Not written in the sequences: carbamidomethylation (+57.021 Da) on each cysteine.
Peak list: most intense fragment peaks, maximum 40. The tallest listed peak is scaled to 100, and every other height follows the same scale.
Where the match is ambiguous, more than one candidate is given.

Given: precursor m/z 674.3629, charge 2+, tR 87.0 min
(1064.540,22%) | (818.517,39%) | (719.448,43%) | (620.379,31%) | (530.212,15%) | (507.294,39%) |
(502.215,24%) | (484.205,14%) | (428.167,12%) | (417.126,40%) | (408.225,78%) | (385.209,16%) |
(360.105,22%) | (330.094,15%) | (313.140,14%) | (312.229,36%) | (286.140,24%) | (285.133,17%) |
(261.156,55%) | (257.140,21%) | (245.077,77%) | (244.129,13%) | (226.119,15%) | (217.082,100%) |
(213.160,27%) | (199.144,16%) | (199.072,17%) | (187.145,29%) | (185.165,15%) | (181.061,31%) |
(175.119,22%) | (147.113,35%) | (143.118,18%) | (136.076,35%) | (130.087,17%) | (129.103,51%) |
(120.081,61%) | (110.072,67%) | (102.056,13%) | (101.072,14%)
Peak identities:
147.113: y1+
261.156: y2+
408.225: y3+
507.294: y4+
620.379: y5+
719.448: y6+
818.517: y7+
245.077: b2+
360.105: b3+
417.126: b4+
530.212: b5+
129.103: y1-H2O+
130.087: y1-NH3+
244.129: y2-NH3+
217.082: a2+
502.215: a5+
185.165: LV-CO internal
199.144: VV internal
213.160: LV internal
286.140: DGL internal
312.229: LVV internal
385.209: DGLV internal
102.056: imm E
120.081: imm F
Peptide candidates:
* DEDGLVVLVFNK, probability 99%
Mods: none
Elemental formula: C61H98N14O20
Calculated mass: 1346.7082 Da
Share of listed intensity explained: 71%
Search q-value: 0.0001
Neutral mass: 1346.711 Da
Residues whose order the peaks leave open: D1-E2

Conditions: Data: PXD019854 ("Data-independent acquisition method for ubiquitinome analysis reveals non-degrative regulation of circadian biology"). Sample from Homo sapiens. The sample: strain: U2OS; material: cells; treatment: MG132 (proteasome inhibitor); dose: 10 µM; time: 4 h; medium: DMEM with 10% fetal bovine serum; extract: diGly (K-ε-GG) antibody enrichment; fraction: pool P2. The peptides result from digestion with trypsin. Acquired on Q Exactive with HCD.